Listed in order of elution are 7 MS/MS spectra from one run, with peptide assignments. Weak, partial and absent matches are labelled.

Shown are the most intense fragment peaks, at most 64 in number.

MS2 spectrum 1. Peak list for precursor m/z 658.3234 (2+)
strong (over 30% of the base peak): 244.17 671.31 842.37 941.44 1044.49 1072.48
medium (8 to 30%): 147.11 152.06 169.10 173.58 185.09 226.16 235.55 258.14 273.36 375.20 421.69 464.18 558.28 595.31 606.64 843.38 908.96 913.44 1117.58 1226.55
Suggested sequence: RGGGEVN[+0.9840]GNVMPK
P(correct): 0.75
Interpreted peaks:
* 147.11 = y1
* 226.16 = y2-H2O
* 244.17 = y2
* 375.20 = y3
* 421.69 = b9²⁺
* 671.31 = b7
* 842.37 = b9
* 941.44 = b10
* 1044.49 = a11
* 1072.48 = b11

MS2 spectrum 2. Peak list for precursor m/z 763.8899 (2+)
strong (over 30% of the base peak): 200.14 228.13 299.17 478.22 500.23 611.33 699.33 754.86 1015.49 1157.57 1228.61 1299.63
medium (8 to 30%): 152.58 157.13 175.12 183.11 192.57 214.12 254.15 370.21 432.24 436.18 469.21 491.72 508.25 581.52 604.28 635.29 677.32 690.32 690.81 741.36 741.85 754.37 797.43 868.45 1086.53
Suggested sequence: NIAAAAPK[+57.0215]EGDAWR
P(correct): 0.70
Interpreted peaks:
* 175.12 = y1
* 200.14 = a2
* 214.12 = int. AAA
* 228.13 = b2
* 299.17 = b3
* 370.21 = b4
* 432.24 = y3
* 508.25 = y8²⁺
* 604.28 = y5
* 1015.49 = y8
* 1086.53 = y9
* 1157.57 = y10
* 1228.61 = y11
* 1299.63 = y12

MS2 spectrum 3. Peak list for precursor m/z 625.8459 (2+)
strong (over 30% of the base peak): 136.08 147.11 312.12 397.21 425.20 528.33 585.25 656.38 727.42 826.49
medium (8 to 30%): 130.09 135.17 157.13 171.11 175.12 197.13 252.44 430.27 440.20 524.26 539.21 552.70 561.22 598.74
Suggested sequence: [-18.0106]-EAEIVAQAGRPK
P(correct): 0.75
Interpreted peaks:
* 130.09 = y1-NH3
* 147.11 = y1
* 171.11 = int. VA
* 312.12 = b3
* 397.21 = a4
* 425.20 = b4
* 524.26 = b5
* 528.33 = y5
* 656.38 = y6
* 727.42 = y7
* 826.49 = y8

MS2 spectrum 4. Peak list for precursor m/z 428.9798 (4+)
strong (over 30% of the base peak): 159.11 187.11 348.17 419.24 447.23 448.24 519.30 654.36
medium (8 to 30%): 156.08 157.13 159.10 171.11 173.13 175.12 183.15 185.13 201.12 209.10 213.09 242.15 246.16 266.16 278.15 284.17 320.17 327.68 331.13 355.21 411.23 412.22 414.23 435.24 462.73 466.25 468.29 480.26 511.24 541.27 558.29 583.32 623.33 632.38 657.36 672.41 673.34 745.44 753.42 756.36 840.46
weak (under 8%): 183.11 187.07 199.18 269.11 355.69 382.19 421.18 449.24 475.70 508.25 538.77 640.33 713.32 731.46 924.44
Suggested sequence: [-18.0106]-EVHVPETVSVADLAHK
P(correct): 0.70
Interpreted peaks:
* 183.11 = a2
* 266.16 = y2-H2O
* 284.17 = y2
* 320.17 = a3
* 327.68 = y6²⁺
* 348.17 = b3
* 355.21 = y3
* 412.22 = y8-NH3²⁺
* 419.24 = a4
* 447.23 = b4
* 468.29 = y4
* 583.32 = y5
* 654.36 = y6
* 673.34 = b6
* 753.42 = y7
* 756.36 = b7-H2O
* 840.46 = y8

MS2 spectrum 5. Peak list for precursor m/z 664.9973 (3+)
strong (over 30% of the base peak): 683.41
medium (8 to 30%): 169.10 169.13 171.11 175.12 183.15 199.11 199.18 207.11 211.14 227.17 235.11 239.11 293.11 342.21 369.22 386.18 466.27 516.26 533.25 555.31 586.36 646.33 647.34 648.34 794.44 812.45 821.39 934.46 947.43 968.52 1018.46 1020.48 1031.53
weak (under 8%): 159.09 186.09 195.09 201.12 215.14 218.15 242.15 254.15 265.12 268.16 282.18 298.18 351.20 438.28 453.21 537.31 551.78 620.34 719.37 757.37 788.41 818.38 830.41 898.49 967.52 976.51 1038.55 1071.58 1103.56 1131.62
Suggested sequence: THFFLN[+0.9840]GEAYEPPASLAK
P(correct): 0.95
Interpreted peaks:
* 169.10 = int. PA
* 201.12 = y2-NH3
* 207.11 = int. AY-CO
* 218.15 = y2
* 235.11 = int. AY
* 239.11 = b2
* 265.12 = int. YE-CO
* 293.11 = int. YE
* 342.21 = y7²⁺
* 369.22 = int. PASL
* 386.18 = b3
* 466.27 = int. PPASL
* 533.25 = b4
* 537.31 = int. PPASLA
* 586.36 = y6
* 646.33 = b5
* 683.41 = y7
* 794.44 = y8-H2O
* 812.45 = y8
* 818.38 = b7
* 947.43 = b8
* 1018.46 = b9

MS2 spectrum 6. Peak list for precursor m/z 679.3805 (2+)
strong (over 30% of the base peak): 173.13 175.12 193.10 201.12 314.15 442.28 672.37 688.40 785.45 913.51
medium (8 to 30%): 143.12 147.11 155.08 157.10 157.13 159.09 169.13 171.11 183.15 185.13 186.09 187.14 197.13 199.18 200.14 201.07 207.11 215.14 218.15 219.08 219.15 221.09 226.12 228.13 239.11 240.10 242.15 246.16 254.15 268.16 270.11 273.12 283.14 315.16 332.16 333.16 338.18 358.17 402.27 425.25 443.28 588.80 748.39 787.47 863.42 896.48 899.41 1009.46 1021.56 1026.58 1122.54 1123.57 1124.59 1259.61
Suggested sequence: MSLLQITEPGIR
P(correct): 0.99
Interpreted peaks:
* 175.12 = y1
* 201.07 = b2-H2O
* 219.08 = b2
* 268.16 = int. PGI
* 314.15 = b3-H2O
* 332.16 = b3
* 425.25 = y4-NH3
* 442.28 = y4
* 672.37 = y6
* 785.45 = y7
* 896.48 = y8-NH3
* 913.51 = y8
* 1026.58 = y9

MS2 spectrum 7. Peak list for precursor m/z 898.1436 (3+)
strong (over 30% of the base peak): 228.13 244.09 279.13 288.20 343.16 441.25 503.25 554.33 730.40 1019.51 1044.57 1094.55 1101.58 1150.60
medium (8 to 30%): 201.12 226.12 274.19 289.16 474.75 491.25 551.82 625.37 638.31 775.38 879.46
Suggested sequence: no confident match

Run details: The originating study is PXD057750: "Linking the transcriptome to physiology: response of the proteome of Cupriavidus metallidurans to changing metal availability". Sample source (organism): Cupriavidus metallidurans CH34. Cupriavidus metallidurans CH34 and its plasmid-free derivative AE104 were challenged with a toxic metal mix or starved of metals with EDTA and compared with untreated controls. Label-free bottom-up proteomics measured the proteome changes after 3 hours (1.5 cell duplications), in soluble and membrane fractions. Experimental condition: medium: Tris-buffered mineral salt medium with sodium gluconate. The proteins were cleaved with trypsin. Which instrument and fragmentation? Orbitrap Exploris 480 and HCD.